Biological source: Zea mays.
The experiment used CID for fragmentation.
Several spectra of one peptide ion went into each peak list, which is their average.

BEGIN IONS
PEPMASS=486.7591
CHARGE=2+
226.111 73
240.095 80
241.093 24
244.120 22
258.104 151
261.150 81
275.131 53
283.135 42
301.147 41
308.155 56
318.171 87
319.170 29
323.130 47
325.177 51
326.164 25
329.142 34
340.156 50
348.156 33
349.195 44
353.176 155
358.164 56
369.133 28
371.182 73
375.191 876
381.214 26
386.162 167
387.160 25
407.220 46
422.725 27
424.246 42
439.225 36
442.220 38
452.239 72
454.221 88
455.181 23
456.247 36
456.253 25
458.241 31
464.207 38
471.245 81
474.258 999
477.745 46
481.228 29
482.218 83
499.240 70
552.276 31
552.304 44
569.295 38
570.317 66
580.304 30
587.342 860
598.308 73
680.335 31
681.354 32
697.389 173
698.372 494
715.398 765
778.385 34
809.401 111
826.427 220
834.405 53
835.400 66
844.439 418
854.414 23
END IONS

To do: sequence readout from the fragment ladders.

Since the precursor at m/z 486.7591 has charge 2+, its neutral mass is 971.504 Da.

Stepping through the y ions from the C-terminus, beginning from water plus a proton (19.018):
y2 261.150: +242.132 = a gap that may be E + L/I, or K + N (this step gives no order)
y3 318.171: +57.021 = G
y4 375.191: +57.020 = G
y5 474.258: +99.067 = V
y6 587.342: +113.084 = L/I
y7 715.398: +128.056 = Q
y8 844.439: +129.041 = E
How far from the last y ion to MH+? 128.07 = a gap that may be Q, or A + G (this step gives no order)

The b series is read from the N-terminus and starts from a proton (1.007):
b? 258.104: +257.097 = a gap that may be A + W, or E + Q (this step gives no order)
b? 386.162: +128.058 = Q
b? 499.240: +113.078 = L/I
b? 598.308: +99.068 = V

These steps get as far as [128.07 Da]EQLVGG[242.132 Da], leaving the gaps open. Leu and Ile weigh the same, so both are written L.

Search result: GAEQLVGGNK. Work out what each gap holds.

- GA: calculated 128.059, observed 128.07
- NK: calculated 242.138, observed 242.132
Its calculated mass is 971.504 Da, and the precursor gives 971.504.

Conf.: 0.99
Explained peaks: {"240.10": "b3-H2O+", "258.10": "b3+", "261.15": "y2+", "301.15": "y3-NH3+", "318.17": "y3+", "319.17": "y3+ iso1", "329.14": "AEQ internal", "353.18": "EQL-H2O internal", "358.16": "y4-NH3+", "369.13": "b4-NH3+", "371.18": "EQL internal", "375.19": "y4+", "386.16": "b4+", "387.16": "b4+ iso1", "422.73": "y8++", "442.22": "AEQL internal", "458.24": "y9++", "471.25": "a5+", "474.26": "y5+", "477.75": "parent-H2O++", "481.23": "b5-H2O+", "482.22": "b5-NH3+", "499.24": "b5+", "570.32": "y6-NH3+", "580.30": "b6-H2O+", "587.34": "y6+", "598.31": "b6+", "698.37": "y7-NH3+", "715.40": "y7+", "826.43": "y8-H2O+", "844.44": "y8+"}